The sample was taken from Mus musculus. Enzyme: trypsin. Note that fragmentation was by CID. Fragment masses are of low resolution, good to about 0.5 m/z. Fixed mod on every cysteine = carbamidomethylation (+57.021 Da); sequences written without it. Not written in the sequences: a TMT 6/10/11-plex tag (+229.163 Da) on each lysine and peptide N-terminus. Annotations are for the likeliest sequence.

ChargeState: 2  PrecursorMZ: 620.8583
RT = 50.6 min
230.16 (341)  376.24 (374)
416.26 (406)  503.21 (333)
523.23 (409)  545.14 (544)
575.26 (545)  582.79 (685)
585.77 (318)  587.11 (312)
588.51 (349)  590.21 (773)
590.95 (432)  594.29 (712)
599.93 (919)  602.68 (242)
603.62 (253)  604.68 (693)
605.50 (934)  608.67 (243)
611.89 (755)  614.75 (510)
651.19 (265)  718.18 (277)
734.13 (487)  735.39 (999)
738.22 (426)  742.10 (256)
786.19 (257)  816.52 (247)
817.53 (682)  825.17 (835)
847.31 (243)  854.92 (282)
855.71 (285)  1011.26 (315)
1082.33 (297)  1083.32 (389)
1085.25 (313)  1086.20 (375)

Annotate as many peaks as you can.
y1 = 376.24, y2 = 523.23, y3 = 594.29, y4 = 651.19, y5 = 738.22, b1 = 416.26, b2 = 503.21, b3 = 590.21, b5 = 718.18, b6-H2O = 847.31, p-H2O 2+ = 611.89

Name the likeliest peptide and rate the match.
WSSGAFK (99%)

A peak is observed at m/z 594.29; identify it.
The signal at m/z 594.29 corresponds to y3, namely the last 3 residues (AFK), charge 1+.

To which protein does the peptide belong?
Iron-responsive element-binding protein 2 (Ireb2, Q811J3), residues 235 to 241.